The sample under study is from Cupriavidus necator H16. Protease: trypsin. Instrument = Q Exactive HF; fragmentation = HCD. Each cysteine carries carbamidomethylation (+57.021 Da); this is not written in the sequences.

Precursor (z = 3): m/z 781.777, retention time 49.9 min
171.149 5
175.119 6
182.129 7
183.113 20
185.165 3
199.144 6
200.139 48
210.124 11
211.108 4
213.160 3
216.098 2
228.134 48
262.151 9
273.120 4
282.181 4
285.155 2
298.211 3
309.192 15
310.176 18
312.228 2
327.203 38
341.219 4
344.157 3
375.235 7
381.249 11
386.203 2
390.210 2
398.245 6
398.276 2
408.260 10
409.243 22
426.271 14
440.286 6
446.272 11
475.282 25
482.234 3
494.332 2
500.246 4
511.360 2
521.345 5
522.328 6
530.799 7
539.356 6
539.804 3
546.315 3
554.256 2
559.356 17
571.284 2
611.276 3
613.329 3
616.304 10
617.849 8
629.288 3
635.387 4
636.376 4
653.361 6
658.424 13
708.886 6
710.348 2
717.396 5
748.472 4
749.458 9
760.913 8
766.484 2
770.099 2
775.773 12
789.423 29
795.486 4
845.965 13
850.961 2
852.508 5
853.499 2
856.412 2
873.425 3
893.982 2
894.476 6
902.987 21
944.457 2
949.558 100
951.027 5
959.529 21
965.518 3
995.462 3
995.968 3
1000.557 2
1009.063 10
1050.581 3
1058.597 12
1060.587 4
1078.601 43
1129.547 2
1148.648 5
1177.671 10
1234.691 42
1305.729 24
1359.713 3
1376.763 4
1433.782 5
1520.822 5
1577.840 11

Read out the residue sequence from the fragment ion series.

At charge 3+, a precursor m/z of 781.777 gives a neutral mass of 2342.309 Da.

Stepping through the y ions from the C-terminus, beginning from water plus a proton (19.018):
y1 175.119: +156.101 = R
y2 262.151: +87.032 = S
y3 375.235: +113.084 = L/I
y4 446.272: +71.037 = A
y5 559.356: +113.084 = L/I
y6 658.424: +99.068 = V
y7 795.486: +137.062 = H
y8 852.508: +57.022 = G
y9 949.558: +97.050 = P
y10 1078.601: +129.043 = E
y11 1177.671: +99.070 = V
y12 1234.691: +57.020 = G
y13 1305.729: +71.038 = A
y14 1433.782: +128.053 = Q
y15 1520.822: +87.040 = S
y16 1577.840: +57.018 = G
MH+ minus the last y ion: 765.48 = an open gap

b series | from N-terminus | start H+ (1.007):
b2 228.134: +227.127 = maybe A + R, or L/I + N, or Q + V; order not shown
b3 327.203: +99.069 = V
b4 426.271: +99.068 = V
b5 539.356: +113.085 = L/I
b7 766.484: +227.128 = maybe A + R, or L/I + N, or Q + V; order not shown

Putting the steps together: <227.127>VVL<227.128>GSQAGVEPGHVLALSR. This is not a full sequence. L is written for L/I.

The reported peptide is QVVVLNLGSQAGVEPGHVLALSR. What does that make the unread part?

Gap 227.127 -> QV (227.127)
Gap 227.128 -> NL (227.127)
Whole peptide: calculated 2342.307 Da, measured 2342.309.

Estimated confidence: 0.99
Fragment ions: 171.149 is VV-CO internal | 175.119 is y1 | 185.165 is VL-CO internal | 199.144 is VV internal | 200.139 is a2 | 210.124 is b2-H2O | 211.108 is b2-NH3 | 213.160 is VL internal | 216.098 is SQ internal | 228.134 is b2 | 262.151 is y2 | 273.120 is GSQ internal | 285.155 is NLG internal | 298.211 is VVV internal | 309.192 is b3-H2O | 310.176 is b3-NH3 | 312.228 is VVL internal | 327.203 is b3 | 341.219 is LNL internal | 344.157 is GSQA internal | 375.235 is y3 | 386.203 is LGSQ internal | 398.245 is y7^2 | 398.276 is a4 | 408.260 is b4-H2O | 409.243 is b4-NH3 | 426.271 is b4 | 440.286 is VLNL internal | 446.272 is y4 | 475.282 is y9^2 | 511.360 is a5 | 521.345 is b5-H2O | 522.328 is b5-NH3 | 530.799 is y10-H2O^2 | 539.356 is b5 | 539.804 is y10^2 | 559.356 is y5 | 617.849 is y12^2 | 635.387 is b6-H2O | 636.376 is b6-NH3 | 653.361 is y13^2 | 658.424 is y6 | 708.886 is y14-NH3^2 | 717.396 is y14^2 | 748.472 is b7-H2O | 749.458 is b7-NH3 | 760.913 is y15^2 | 766.484 is b7 | 775.773 is prec-H2O^3 | 789.423 is y16^2 | 795.486 is y7 | 845.965 is y17^2 | 852.508 is y8 | 893.982 is y18-H2O^2 | 894.476 is y18-NH3^2 | 902.987 is y18^2 | 949.558 is y9 | 959.529 is y19^2 | 1000.557 is y20-NH3^2 | 1009.063 is y20^2 | 1058.597 is y21^2 | 1060.587 is y10-H2O | 1078.601 is y10 | 1148.648 is b12-H2O | 1177.671 is y11 | 1234.691 is y12 | 1305.729 is y13 | 1376.763 is b14-H2O | 1433.782 is y14 | 1520.822 is y15 | 1577.840 is y16